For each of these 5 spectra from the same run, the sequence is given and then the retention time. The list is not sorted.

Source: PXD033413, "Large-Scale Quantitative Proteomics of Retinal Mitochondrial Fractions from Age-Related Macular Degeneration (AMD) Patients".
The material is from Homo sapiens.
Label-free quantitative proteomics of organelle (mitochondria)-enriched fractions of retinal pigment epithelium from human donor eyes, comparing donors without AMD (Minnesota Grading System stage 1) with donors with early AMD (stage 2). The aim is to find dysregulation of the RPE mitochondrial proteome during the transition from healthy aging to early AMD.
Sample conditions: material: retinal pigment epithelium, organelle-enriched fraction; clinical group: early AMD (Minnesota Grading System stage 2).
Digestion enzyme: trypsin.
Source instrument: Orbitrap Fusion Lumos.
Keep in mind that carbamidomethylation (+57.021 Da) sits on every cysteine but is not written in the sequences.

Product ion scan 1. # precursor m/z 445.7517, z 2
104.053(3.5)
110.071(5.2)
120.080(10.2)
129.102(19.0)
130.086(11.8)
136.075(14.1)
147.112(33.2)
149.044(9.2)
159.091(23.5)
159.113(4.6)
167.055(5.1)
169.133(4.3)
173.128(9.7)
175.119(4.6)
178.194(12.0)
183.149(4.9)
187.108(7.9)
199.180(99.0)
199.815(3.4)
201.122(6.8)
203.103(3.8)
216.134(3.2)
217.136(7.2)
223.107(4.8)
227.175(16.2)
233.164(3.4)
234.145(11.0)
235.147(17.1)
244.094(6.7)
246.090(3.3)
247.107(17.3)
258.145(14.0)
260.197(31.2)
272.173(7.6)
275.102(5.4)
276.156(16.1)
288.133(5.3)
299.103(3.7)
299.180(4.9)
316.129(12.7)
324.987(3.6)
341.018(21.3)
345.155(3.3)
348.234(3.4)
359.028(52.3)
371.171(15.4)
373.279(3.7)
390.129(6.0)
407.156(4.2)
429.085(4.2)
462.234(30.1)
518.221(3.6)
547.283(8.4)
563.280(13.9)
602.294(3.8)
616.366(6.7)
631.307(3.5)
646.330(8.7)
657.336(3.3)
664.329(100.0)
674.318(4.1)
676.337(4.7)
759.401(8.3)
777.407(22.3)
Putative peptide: LITTWEK
Chance of being right: 99%
Close rivals: -
Interpreted peaks: 129.102 [y1-H2O], 130.086 [y1-NH3], 147.112 [y1], 159.091 [immonium W], 199.180 [a2], 203.103 [internal TT], 227.175 [b2], 258.145 [y2-H2O], 276.156 [y2], 288.133 [internal TW], 316.129 [internal WE], 462.234 [y3], 518.221 [internal TTWE], 563.280 [y4], 664.329 [y5], 759.401 [y6-H2O], 777.407 [y6]
Retention time: 44.0 min

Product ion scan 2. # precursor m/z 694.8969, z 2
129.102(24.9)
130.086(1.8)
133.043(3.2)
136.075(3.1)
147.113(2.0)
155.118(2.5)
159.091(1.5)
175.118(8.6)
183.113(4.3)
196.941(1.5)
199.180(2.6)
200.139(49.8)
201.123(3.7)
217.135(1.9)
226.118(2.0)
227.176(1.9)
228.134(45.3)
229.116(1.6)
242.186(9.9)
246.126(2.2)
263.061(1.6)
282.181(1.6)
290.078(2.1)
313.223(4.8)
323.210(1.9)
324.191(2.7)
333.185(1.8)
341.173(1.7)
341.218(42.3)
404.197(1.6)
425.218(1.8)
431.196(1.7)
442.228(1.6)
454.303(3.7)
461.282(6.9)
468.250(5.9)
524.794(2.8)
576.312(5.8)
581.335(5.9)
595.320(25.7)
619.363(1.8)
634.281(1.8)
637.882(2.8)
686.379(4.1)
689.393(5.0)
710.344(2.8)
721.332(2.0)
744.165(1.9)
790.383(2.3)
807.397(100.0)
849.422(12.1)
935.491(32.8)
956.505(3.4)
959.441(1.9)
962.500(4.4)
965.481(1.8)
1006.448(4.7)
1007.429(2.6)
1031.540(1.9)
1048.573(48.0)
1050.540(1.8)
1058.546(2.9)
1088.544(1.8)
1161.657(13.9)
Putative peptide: NLILKPDGSLYR
Chance of being right: 99%
Close rivals: -
Interpreted peaks: 136.075 [immonium Y], 175.118 [y1], 183.113 [internal SL-H2O], 199.180 [internal LI-CO], 200.139 [a2], 201.123 [internal SL], 227.176 [internal LI], 228.134 [b2], 242.186 [internal LK], 313.223 [a3], 323.210 [b3-H2O], 324.191 [b3-NH3], 341.218 [b3], 454.303 [b4], 468.250 [y8++], 524.794 [y9++], 581.335 [y10++], 595.320 [y5], 637.882 [y11++], 686.379 [p-NH3++], 710.344 [y6], 807.397 [y7], 935.491 [y8], 1031.540 [y9-NH3], 1048.573 [y9], 1161.657 [y10]
Retention time: 61.3 min

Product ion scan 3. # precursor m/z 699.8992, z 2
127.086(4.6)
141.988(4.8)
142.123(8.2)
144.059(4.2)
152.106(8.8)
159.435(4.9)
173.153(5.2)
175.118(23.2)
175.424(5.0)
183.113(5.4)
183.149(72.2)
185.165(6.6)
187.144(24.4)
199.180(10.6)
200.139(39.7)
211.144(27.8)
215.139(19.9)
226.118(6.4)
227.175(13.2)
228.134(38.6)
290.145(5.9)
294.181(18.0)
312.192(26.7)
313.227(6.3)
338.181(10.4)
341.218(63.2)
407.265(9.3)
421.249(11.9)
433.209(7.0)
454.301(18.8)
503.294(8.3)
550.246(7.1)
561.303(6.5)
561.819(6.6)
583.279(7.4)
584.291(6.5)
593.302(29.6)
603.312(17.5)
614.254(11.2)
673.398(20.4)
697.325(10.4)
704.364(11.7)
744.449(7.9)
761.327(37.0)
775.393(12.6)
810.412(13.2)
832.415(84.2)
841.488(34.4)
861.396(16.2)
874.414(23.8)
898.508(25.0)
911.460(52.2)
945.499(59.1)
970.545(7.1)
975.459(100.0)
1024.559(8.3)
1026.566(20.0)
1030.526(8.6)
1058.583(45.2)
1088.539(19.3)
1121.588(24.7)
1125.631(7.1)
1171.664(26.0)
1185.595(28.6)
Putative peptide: NLLLLGATAIEDR
Chance of being right: 99%
Close rivals: -
Interpreted peaks: 175.118 [y1], 200.139 [a2], 228.134 [b2], 290.145 [y2], 341.218 [b3], 454.301 [b4], 603.312 [y5], 775.393 [y7], 832.415 [y8], 945.499 [y9], 1058.583 [y10], 1171.664 [y11]
Apparently also in the isolation window: LTPITIFM(ox)EYR (2+), giving 215.139 [b2], 312.192 [b3], 338.181 [y2], 761.327 [y5], 874.414 [y6], 975.459 [y7], 1088.539 [y8], 1185.595 [y9]
Retention time: 115.6 min

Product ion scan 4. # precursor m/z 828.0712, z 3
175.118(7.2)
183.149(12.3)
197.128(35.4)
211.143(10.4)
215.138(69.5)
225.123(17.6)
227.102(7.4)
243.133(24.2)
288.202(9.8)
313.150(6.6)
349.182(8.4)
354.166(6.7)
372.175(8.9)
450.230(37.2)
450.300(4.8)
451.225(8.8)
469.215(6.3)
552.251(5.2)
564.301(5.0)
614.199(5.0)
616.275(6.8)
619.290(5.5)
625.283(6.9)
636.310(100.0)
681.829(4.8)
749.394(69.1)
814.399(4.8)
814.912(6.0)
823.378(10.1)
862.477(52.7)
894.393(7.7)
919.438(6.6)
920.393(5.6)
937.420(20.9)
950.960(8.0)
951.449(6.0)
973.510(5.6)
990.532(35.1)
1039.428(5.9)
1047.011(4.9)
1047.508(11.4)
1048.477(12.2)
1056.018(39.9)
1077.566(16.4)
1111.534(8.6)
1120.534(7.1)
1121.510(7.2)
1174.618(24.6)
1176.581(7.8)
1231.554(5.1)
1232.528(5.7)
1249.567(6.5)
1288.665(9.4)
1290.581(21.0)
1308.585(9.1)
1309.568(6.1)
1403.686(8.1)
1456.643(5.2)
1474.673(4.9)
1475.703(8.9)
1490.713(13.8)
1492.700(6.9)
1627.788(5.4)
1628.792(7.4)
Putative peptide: ELEPLLCHSDNPSQLIWTSSR
Chance of being right: 99%
Close rivals: -
Interpreted peaks: 175.118 [y1], 183.149 [internal PL-CO], 211.143 [internal PL], 215.138 [a2], 225.123 [b2-H2O], 227.102 [internal EP], 243.133 [b2], 313.150 [internal PSQ], 349.182 [y3], 354.166 [b3-H2O], 372.175 [b3], 450.230 [y4], 564.301 [b5-H2O], 636.310 [y5], 749.394 [y6], 814.399 [y14++], 862.477 [y7], 950.960 [y16++], 973.510 [y8-NH3], 990.532 [y8], 1047.011 [y18-H2O++], 1047.508 [y18-NH3++], 1056.018 [y18++], 1077.566 [y9], 1111.534 [y19-H2O++], 1120.534 [y19++], 1174.618 [y10], 1288.665 [y11], 1290.581 [b11-H2O], 1308.585 [b11], 1403.686 [y12], 1474.673 [b13-H2O], 1490.713 [y13], 1627.788 [y14], 1628.792 [y14 iso1]
Retention time: 105.8 min

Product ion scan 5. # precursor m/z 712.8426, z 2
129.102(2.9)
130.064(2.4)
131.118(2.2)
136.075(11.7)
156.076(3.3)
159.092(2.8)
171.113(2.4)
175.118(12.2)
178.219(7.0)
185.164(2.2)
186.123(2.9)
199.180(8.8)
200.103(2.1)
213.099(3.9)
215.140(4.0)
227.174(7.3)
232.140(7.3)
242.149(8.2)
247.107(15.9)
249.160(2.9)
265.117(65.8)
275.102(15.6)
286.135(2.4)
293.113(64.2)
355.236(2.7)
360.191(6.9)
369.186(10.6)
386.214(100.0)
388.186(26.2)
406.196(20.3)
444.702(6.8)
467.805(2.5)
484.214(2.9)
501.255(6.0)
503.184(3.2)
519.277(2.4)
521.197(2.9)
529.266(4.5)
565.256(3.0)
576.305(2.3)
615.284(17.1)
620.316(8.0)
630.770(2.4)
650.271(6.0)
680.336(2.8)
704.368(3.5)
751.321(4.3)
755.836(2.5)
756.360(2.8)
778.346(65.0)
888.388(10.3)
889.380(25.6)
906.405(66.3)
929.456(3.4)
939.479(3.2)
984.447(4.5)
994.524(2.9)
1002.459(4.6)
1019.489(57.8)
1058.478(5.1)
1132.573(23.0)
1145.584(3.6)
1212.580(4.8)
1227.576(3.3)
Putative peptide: EYLLQYNDPNR
Chance of being right: 99%
Close rivals: -
Interpreted peaks: 136.075 [immonium Y], 175.118 [y1], 199.180 [internal LL-CO], 227.174 [internal LL], 242.149 [internal LQ], 265.117 [a2], 275.102 [b2-H2O], 293.113 [b2], 355.236 [internal LLQ], 369.186 [y3-NH3], 386.214 [y3], 388.186 [b3-H2O], 406.196 [b3], 444.702 [y7-H2O++], 484.214 [y4-NH3], 519.277 [b4], 521.197 [internal QYND], 615.284 [y5], 778.346 [y6], 888.388 [y7-H2O], 889.380 [y7-NH3], 906.405 [y7], 1002.459 [y8-NH3], 1019.489 [y8], 1132.573 [y9]
Retention time: 57.9 min